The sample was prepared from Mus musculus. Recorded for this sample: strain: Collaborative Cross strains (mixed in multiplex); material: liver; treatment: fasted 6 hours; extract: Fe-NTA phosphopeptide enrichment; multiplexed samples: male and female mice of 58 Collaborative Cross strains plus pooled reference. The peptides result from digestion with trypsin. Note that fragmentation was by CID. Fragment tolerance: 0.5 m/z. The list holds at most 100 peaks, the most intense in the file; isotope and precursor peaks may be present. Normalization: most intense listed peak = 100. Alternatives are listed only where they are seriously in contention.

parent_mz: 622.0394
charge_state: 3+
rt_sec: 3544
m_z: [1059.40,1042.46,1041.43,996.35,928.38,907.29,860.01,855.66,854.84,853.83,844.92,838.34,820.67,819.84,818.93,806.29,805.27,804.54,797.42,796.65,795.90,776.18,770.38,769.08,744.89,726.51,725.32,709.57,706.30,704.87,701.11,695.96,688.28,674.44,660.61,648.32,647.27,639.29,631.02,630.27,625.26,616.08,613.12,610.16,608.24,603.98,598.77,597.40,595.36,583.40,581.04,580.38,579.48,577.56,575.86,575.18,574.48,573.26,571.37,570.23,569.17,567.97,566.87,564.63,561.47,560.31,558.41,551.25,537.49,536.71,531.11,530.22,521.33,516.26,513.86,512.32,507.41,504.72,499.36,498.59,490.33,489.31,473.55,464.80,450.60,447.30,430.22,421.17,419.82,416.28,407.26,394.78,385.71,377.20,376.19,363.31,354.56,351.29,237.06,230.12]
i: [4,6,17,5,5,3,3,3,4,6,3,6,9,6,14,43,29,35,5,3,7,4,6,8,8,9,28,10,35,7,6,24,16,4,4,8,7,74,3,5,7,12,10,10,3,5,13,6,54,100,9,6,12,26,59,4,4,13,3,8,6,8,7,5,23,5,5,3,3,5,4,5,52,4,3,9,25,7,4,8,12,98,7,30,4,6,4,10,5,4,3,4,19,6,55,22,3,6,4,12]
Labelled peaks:
363.31 → y4^2+
376.19 → y1
377.20 → y1 iso1
385.71 → b3-H3PO4^2+
464.80 → b5-H3PO4^2+
489.31 → y2
490.33 → y2 iso1
498.59 → y7^2+
521.33 → b6-H3PO4^2+
561.47 → b6-H2O^2+
573.26 → y8-H2O^2+
616.08 → precursor-H2O^3+
688.28 → b8^2+
695.96 → b9-H3PO4^2+
725.32 → y4
726.51 → y4 iso1
770.38 → b3-H3PO4
Proposed peptides:
1. [TMT6plex]-K[TMT6plex]NS[Phospho]ASLHVLK[TMT6plex] | 60%
2. [TMT6plex]-K[TMT6plex]NSAS[Phospho]LHVLK[TMT6plex] | 40%
Precursor neutral mass: 1863.096 Da